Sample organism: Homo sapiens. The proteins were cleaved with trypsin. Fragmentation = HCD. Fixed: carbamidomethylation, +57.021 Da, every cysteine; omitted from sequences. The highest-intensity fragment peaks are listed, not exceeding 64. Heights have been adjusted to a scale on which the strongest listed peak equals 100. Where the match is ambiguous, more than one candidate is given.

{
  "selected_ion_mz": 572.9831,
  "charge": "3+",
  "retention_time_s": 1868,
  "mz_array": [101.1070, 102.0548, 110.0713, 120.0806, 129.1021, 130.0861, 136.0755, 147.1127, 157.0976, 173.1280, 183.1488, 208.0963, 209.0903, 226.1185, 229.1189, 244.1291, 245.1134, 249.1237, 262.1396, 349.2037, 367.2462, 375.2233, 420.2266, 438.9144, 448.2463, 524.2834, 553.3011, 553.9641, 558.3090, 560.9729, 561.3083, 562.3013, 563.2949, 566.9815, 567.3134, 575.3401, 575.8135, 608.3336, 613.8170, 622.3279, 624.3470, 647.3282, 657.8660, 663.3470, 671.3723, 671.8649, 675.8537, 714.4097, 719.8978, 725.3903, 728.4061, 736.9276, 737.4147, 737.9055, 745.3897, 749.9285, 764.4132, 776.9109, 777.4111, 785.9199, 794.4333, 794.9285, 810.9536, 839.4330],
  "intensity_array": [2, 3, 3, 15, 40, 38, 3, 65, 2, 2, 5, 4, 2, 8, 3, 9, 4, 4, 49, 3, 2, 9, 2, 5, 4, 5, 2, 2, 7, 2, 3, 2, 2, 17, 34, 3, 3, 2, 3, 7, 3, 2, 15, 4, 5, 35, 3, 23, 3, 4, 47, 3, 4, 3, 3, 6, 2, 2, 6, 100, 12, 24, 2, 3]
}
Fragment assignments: 147.1127 is y1+, 262.1396 is y2+, 375.2233 is y3+, 575.3401 is y5+, 575.8135 is y10++, 675.8537 is y12++, 367.2462 is b3+, 624.3470 is b6+, 725.3903 is b7+, 839.4330 is b8+, 420.2266 is b8++, 622.3279 is b11++, 671.8649 is b12++, 728.4061 is b13++, 785.9199 is b14++, 129.1021 is y1-H2O+, 130.0861 is y1-NH3+, 244.1291 is y2-H2O+, 245.1134 is y2-NH3+, 558.3090 is y5-NH3+, 714.4097 is y6-NH3+, 745.3897 is y13-NH3++, 563.2949 is b10-NH3++, 613.8170 is b11-NH3++, 663.3470 is b12-NH3++, 719.8978 is b13-NH3++, 776.9109 is b14-H2O++, 777.4111 is b14-NH3++, 183.1488 is a2+, 566.9815 is precursor-H2O+++, 567.3134 is precursor-NH3+++, 229.1189 is int LD, 101.1070 is immonium K, 102.0548 is immonium E, 120.0806 is immonium F
Putative IDs:
1. PLRAEGTNFRTVLDK | very strong
Mass error: -2.6 ppm
Intensity explained: 80%
Backbone bonds with an ion: 10 of 14
Protein match: Programmed cell death 6-interacting protein (PDCD6IP, Q8WUM4)
Location: 487-501
Organism: Homo sapiens
Precursor neutral mass: 1715.927 Da